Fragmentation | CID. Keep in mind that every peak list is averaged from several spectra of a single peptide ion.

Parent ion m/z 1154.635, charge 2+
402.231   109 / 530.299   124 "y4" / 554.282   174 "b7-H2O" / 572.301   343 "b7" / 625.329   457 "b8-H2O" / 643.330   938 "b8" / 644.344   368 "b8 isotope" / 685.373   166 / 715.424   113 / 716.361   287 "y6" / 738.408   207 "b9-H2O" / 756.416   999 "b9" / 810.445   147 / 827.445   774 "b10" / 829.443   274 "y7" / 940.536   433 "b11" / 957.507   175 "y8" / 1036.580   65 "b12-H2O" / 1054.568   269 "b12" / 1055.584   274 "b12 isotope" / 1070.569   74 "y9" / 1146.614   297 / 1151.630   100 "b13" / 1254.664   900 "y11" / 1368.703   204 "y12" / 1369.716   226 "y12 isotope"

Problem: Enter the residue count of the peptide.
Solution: 23 residues in total.

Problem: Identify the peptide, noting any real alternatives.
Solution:
* STVAAAAAIAINPSLQIDALQNR (very high, 99%)

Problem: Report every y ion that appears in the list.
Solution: y4, y6, y7, y8, y9, y11 and y12.